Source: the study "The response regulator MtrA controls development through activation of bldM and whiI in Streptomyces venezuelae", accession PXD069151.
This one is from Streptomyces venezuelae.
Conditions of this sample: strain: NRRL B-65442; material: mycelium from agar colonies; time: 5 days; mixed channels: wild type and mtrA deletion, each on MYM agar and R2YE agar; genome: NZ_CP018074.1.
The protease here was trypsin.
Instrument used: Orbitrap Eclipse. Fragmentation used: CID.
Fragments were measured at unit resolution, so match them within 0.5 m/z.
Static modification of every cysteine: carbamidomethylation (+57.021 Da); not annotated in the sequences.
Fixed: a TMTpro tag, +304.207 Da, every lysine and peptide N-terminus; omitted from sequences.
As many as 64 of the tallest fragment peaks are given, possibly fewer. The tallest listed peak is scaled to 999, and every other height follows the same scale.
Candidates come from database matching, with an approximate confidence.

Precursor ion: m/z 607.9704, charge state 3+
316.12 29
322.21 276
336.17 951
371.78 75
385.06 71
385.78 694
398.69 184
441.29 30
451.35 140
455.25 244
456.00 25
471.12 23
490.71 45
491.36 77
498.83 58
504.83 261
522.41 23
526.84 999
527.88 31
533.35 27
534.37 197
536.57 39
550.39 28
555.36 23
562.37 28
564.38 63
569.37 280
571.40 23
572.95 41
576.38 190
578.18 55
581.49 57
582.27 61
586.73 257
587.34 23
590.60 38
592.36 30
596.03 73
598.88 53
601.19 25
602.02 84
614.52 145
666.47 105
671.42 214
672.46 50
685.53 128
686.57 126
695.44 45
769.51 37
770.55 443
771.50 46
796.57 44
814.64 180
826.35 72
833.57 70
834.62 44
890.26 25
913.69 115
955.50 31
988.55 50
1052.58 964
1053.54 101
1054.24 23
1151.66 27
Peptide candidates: {"ATGHVPEMIEMM(+15.99)R": "75%", "ATGHVPEMIEM(+15.99)MR": "25%"}
Localization is not certain.
Species: Streptomyces venezuelae
Neutral mass: 1820.889 Da
Peak annotations, assuming the first: y8++ 526.84, y8 1052.58, b4++ 336.17, b5++ 385.78, b5 770.55, y2 322.21, b4 671.42, b3 534.37, y9++ 576.38, b10++ 685.53, y8 13C 1053.54, precursor-H2O+++ 602.02, y6 826.35, y4 582.27, b7++ 498.83, b4 13C 672.46, b5 13C 771.50, y5 695.44, y7 955.50, y9 1151.66